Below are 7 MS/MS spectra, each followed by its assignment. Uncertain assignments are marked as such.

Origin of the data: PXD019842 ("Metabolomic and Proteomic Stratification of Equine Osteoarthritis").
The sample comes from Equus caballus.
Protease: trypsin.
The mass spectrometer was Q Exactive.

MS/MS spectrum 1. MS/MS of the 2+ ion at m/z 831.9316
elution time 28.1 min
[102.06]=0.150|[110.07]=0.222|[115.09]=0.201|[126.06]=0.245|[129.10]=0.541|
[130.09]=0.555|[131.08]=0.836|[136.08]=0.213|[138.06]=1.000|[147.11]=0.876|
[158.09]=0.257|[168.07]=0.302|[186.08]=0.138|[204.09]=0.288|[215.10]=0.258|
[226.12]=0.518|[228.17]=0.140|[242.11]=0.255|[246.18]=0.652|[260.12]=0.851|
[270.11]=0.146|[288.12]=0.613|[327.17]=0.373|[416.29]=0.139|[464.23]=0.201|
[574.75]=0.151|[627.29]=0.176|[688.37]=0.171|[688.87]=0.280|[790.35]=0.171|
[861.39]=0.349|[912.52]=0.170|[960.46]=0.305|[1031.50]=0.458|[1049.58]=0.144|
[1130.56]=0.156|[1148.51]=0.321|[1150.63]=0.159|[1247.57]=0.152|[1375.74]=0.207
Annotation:
147.11 → y1
246.18 → y2
416.29 → y4
912.52 → y8
1049.58 → y9
1150.63 → y10
1375.74 → y12
688.37 → y12++
288.12 → b2
1148.51 → b9
574.75 → b9++
1247.57 → b10
129.10 → y1-H2O
130.09 → y1-NH3
228.17 → y2-H2O
270.11 → b2-H2O
131.08 → a1
260.12 → a2
226.12 → PQ internal
327.17 → PQT internal
464.23 → PQTH internal
627.29 → PQTHY internal
790.35 → PQTHYY internal
102.06 → imm E
110.07 → imm H
136.08 → imm Y
688.87 → y12++ M+1
Top hit: (+57.02)-TEPQTHYYAVAVVK 60%; or TE(+57.02)PQTHYYAVAVVK 15%
These differ only in where the modification sits.
Precursor neutral mass: 1661.849 Da

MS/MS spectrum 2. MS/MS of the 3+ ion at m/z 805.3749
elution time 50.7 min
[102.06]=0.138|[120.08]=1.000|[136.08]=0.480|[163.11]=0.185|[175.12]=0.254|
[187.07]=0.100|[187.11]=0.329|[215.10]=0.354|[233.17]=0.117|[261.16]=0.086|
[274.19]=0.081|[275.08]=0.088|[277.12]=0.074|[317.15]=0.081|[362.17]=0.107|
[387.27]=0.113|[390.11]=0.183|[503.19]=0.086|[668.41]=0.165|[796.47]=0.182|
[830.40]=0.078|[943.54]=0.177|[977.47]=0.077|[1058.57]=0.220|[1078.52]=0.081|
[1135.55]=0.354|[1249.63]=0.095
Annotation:
175.12 → y1
274.19 → y2
387.27 → y3
668.41 → y6
796.47 → y7
943.54 → y8
1058.57 → y9
275.08 → b2
390.11 → b3
503.19 → b4
187.07 → GE internal
233.17 → LF-CO internal
261.16 → LF internal
277.12 → FE internal
102.06 → imm E
120.08 → imm F
136.08 → imm Y
Top hit: NC(+57.02)DLFEEVGEYDFQN(-17.03)ALIVR 70%
Precursor neutral mass: 2413.103 Da

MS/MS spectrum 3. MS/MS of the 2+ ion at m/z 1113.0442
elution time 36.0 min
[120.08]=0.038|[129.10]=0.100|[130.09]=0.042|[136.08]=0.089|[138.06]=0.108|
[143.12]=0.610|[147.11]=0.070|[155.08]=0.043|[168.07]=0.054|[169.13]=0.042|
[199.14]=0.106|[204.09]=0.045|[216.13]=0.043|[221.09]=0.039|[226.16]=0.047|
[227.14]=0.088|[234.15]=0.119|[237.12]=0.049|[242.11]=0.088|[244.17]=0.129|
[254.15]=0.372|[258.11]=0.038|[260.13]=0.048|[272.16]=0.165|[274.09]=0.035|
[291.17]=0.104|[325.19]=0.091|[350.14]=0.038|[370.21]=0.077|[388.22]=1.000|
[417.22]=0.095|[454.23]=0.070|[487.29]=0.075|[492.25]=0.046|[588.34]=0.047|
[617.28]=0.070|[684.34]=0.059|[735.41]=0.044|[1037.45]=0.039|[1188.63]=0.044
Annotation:
147.11 → y1
234.15 → y2
291.17 → y3
388.22 → y4
487.29 → y5
588.34 → y6
735.41 → y7
1188.63 → y11
272.16 → b2
492.25 → b4
1037.45 → b10
129.10 → y1-H2O
130.09 → y1-NH3
216.13 → y2-H2O
370.21 → y4-H2O
254.15 → b2-H2O
417.22 → b3-H2O
143.12 → a1
244.17 → a2
155.08 → PG internal
221.09 → YG internal
242.11 → PGS internal
258.11 → QE internal
325.19 → PVQ internal
350.14 → YGE internal
454.23 → PVQE internal
120.08 → imm F
136.08 → imm Y
Top hit: (+57.02)-ITYGETGGNSPVQEFTVPGSK 75%
Precursor neutral mass: 2224.074 Da

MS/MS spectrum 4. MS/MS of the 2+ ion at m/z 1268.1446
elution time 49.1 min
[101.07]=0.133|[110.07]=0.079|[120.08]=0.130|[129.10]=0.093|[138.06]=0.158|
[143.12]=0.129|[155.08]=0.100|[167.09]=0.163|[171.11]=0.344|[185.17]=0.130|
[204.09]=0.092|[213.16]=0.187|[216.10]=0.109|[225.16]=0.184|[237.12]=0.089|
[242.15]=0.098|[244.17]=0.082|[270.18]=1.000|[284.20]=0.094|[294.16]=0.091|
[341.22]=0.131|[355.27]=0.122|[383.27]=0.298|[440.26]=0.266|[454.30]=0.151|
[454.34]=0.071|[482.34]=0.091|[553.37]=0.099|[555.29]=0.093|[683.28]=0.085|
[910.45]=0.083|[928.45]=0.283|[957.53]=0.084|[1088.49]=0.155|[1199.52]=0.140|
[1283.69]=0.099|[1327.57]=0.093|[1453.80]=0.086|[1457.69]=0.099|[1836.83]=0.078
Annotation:
440.26 → y3
555.29 → y4
928.45 → y7
1088.49 → y8
1457.69 → y11
171.11 → b2
270.18 → b3
383.27 → b4
482.34 → b5
553.37 → b6
129.10 → y1-H2O
910.45 → y7-H2O
1199.52 → y9-NH3
1327.57 → y10-NH3
143.12 → a2
355.27 → a4
454.34 → a5
185.17 → LV-CO internal
213.16 → LV internal
216.10 → SQ internal
242.15 → LQ internal
284.20 → LVA internal
294.16 → H(+57.02)V internal
683.28 → PFEDH(+57.02) internal
101.07 → imm Q
110.07 → imm H
120.08 → imm F
Top hit: GLVLVAFSQYLQQC(+57.02)PFEDH(+57.02)VK 75%
Precursor neutral mass: 2534.275 Da

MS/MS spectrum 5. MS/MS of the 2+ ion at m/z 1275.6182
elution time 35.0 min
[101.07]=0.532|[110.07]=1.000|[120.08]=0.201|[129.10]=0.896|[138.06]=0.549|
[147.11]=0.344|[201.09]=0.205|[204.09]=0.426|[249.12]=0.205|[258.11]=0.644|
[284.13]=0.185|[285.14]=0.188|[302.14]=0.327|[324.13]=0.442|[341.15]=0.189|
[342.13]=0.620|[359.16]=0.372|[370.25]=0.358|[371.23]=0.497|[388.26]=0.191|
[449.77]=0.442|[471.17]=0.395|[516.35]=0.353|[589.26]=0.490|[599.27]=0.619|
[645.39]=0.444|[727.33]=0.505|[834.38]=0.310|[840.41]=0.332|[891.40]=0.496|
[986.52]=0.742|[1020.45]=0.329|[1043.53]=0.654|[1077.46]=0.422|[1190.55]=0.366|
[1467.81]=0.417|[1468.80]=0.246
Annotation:
147.11 → y1
388.26 → y3
516.35 → y4
645.39 → y5
986.52 → y8
258.11 → b2
359.16 → b3
891.40 → b7
1077.46 → b9
1190.55 → b10
129.10 → y1-H2O
370.25 → y3-H2O
371.23 → y3-NH3
341.15 → b3-H2O
589.26 → b5-H2O
101.07 → a1
249.12 → TF internal
285.14 → FH internal
324.13 → HAD internal
342.13 → PED internal
471.17 → PEDE internal
599.27 → PEDEK internal
727.33 → PEDEKQ internal
110.07 → imm H
120.08 → imm F
Top hit: (+57.02)-AETFTFHADIC(+57.02)TLPEDEKQIK 45%; or AE(+57.02)TFTFHADIC(+57.02)TLPEDEKQIK 10%; or AETFTFH(+57.02)ADIC(+57.02)TLPEDEKQIK 10%
These differ only in where the modification sits.
Precursor neutral mass: 2549.222 Da

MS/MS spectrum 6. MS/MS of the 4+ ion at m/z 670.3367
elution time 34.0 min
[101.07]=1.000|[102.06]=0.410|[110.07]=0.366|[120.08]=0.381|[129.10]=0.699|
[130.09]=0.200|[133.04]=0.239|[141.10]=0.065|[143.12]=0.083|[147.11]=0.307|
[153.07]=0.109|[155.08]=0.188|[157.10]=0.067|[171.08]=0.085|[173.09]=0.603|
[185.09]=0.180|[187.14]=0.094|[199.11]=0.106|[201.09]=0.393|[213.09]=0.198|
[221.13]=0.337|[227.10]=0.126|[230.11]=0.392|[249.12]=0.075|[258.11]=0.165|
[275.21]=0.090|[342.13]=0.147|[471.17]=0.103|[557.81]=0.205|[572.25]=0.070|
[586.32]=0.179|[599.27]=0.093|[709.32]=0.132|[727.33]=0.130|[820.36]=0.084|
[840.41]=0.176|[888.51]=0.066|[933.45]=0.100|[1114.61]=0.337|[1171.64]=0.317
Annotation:
147.11 → y1
275.21 → y2
888.51 → y7
1114.61 → y9
557.81 → y9++
258.11 → b2
129.10 → y1-H2O
130.09 → y1-NH3
101.07 → a1
230.11 → a2
342.13 → PED internal
471.17 → PEDE internal
599.27 → PEDEK internal
727.33 → PEDEKQ internal
102.06 → imm E
110.07 → imm H
120.08 → imm F
133.04 → imm C(cam)
Top hit: (+57.02)-AETFTFHADIC(+57.02)TLPEDEKQIKK 15%; or AETFTFH(+57.02)ADIC(+57.02)TLPEDEKQIKK 10%
These differ only in where the modification sits.
Precursor neutral mass: 2677.318 Da

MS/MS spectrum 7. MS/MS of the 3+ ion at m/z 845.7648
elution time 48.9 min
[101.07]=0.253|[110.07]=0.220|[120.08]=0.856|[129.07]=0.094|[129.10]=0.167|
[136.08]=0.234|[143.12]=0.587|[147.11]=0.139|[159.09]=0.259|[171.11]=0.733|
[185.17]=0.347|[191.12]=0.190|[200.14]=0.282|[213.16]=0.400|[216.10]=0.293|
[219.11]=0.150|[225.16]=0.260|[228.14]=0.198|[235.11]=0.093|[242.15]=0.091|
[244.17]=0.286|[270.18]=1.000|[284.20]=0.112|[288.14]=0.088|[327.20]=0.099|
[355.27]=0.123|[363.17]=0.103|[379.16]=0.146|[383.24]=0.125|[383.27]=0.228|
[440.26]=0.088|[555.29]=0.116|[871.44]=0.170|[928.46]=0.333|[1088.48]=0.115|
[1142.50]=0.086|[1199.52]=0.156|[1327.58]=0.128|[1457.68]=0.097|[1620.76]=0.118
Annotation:
147.11 → y1
440.26 → y3
555.29 → y4
928.46 → y7
1088.48 → y8
1457.68 → y11
1620.76 → y12
171.11 → b2
270.18 → b3
383.27 → b4
129.10 → y1-H2O
1199.52 → y9-NH3
1327.58 → y10-NH3
143.12 → a2
355.27 → a4
185.17 → LV-CO internal
191.12 → AF-CO internal
213.16 → LV internal
216.10 → SQ internal
219.11 → AF internal
235.11 → FS internal
242.15 → LQ internal
284.20 → LVA internal
363.17 → FSQ internal
379.16 → SQY internal
101.07 → imm Q
110.07 → imm H
120.08 → imm F
136.08 → imm Y
Top hit: GLVLVAFSQYLQQC(+57.02)PFEDH(+57.02)VK 60%; or GLVLVAFSQYLQQC(+57.02)PFED(+57.02)HVK 15%
These differ only in where the modification sits.
Precursor neutral mass: 2534.273 Da